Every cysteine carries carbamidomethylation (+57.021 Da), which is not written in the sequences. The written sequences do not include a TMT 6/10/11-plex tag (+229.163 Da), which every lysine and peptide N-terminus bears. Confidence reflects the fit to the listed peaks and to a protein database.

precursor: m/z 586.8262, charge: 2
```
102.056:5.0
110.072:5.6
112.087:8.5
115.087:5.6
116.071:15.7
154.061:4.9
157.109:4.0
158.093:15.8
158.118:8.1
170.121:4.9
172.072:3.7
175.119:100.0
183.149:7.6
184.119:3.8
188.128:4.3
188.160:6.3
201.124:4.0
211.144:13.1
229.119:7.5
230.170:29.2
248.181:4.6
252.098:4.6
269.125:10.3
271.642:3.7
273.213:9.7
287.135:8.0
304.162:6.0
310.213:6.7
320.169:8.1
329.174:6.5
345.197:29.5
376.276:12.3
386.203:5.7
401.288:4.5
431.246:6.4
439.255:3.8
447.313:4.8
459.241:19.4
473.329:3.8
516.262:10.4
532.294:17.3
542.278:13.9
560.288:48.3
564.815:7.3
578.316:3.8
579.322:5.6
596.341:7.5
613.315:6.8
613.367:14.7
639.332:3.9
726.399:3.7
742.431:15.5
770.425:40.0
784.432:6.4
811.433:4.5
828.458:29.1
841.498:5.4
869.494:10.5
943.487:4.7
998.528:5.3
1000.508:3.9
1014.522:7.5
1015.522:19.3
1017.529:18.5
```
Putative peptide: DNTPLVER (prob. 0.99)
Modifications: only the fixed ones
Elemental formula: C47[13C]4H86N13[15N]O17
Monoisotopic mass: 1171.6400 Da
Precursor mass error: -1.8 ppm
Bond coverage: 6 of 7
Protein match: Signal recognition particle subunit SRP68 (Srp68, Q8BMA6)
Species: Mus musculus
Measured neutral mass: 1171.638 Da
Fragment assignments:
```
102.056:5.0 Imm-E
110.072:5.6 ?
112.087:8.5 Imm-R-17
115.087:5.6 ?
116.071:15.7 ?
154.061:4.9 ?
157.109:4.0 y1-18
158.093:15.8 y1-17
158.118:8.1 ?
170.121:4.9 ?
172.072:3.7 ?
175.119:100.0 y1
183.149:7.6 int(PL-28)
184.119:3.8 ?
188.128:4.3 ?
188.160:6.3 ?
201.124:4.0 int(VE-28)
211.144:13.1 int(PL)
229.119:7.5 int(VE)
230.170:29.2 whole tag
248.181:4.6 ?
252.098:4.6 ?
269.125:10.3 ?
271.642:3.7 ?
273.213:9.7 ?
287.135:8.0 y2-17
304.162:6.0 y2
310.213:6.7 int(PLV)
320.169:8.1 ?
329.174:6.5 ?
345.197:29.5 b1
376.276:12.3 ?
386.203:5.7 y3-17
401.288:4.5 ?
431.246:6.4 a2
439.255:3.8 int(PLVE)
447.313:4.8 ?
459.241:19.4 b2
473.329:3.8 ?
516.262:10.4 ?
532.294:17.3 a3
542.278:13.9 b3-18
560.288:48.3 b3
564.815:7.3 ?
578.316:3.8 prec-17^2
579.322:5.6 ?
596.341:7.5 y5-17
613.315:6.8 ?
613.367:14.7 y5
639.332:3.9 b4-18
726.399:3.7 ?
742.431:15.5 a5
770.425:40.0 b5
784.432:6.4 ?
811.433:4.5 y7-17
828.458:29.1 y7
841.498:5.4 a6
869.494:10.5 b6
943.487:4.7 ?
998.528:5.3 b7
1000.508:3.9 ?
1014.522:7.5 ?
1015.522:19.3 ?
1017.529:18.5 ?
```

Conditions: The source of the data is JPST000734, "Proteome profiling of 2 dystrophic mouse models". The sample was obtained from Mus musculus. Recorded for this sample: strain: C57BL/6 background; material: tibialis anterior muscle; health: mixed: healthy and Duchenne muscular dystrophy models; time: 16 weeks of age; multiplexed genotypes: wild type, mdx, mdx52 (3 mice each); fraction: IEF fraction 34. Digested with trypsin. Which instrument and fragmentation? Q Exactive and HCD.